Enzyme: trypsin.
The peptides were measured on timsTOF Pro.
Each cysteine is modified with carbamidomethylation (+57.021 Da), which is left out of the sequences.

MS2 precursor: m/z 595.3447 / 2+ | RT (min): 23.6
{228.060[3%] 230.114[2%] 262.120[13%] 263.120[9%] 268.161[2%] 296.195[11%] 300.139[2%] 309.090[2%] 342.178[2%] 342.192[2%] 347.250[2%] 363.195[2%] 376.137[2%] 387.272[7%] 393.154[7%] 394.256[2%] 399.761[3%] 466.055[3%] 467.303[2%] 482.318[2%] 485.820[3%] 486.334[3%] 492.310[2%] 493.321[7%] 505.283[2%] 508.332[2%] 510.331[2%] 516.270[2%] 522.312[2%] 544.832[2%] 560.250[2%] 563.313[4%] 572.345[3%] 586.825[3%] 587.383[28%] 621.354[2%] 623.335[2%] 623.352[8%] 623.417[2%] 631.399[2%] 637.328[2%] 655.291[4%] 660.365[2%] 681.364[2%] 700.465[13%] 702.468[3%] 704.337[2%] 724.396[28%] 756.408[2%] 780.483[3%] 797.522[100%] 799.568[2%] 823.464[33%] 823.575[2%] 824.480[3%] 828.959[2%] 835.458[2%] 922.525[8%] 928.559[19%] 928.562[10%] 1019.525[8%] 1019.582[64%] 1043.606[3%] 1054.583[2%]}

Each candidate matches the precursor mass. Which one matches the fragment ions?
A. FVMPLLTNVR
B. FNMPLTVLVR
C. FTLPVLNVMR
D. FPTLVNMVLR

The answer is B.

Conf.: 0.90
Peak annotations:
797.522	y7
587.383	y5
262.120	b2
700.465	y6
928.562	y8
387.272	y3
393.154	b3
486.334	y4
586.825	precursor-NH3^2
780.483	y7-NH3
376.137	b3-NH3
704.337	b6